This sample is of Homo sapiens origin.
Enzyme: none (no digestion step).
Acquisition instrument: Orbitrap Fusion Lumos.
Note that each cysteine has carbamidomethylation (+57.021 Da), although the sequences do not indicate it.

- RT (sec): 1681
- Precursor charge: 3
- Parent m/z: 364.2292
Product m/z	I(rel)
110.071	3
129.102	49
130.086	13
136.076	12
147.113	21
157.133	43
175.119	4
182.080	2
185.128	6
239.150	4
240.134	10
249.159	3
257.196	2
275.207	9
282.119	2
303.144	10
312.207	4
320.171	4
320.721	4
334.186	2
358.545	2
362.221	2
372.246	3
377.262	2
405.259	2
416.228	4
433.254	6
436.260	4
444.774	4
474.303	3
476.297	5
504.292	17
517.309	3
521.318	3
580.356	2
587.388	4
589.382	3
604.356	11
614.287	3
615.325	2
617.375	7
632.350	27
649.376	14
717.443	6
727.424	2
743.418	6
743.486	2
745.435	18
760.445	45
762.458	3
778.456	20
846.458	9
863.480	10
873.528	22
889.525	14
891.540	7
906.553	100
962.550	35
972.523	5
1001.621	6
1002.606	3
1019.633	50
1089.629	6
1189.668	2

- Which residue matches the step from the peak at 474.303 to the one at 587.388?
  The difference is 113.085, which corresponds to leucine or isoleucine (L/I), residue mass 113.084.

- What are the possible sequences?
  ALYRLAQKK [0.98]

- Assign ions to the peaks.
  129.102 is y1-H2O; 130.086 is y1-NH3; 136.076 is imm Y; 147.113 is y1; 157.133 is a2; 185.128 is b2; 257.196 is y2-H2O; 275.207 is y2; 320.171 is int. YR; 372.246 is y6 2+; 433.254 is int. LYR; 474.303 is y4; 476.297 is a4; 504.292 is b4; 587.388 is y5; 589.382 is a5; 617.375 is b5; 743.486 is y6; 889.525 is y7-NH3; 906.553 is y7; 1002.606 is y8-NH3; 1019.633 is y8

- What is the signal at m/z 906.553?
  The ion y7 gives the peak at m/z 906.553; it corresponds to the last 7 residues (YRLAQKK), charge 1+.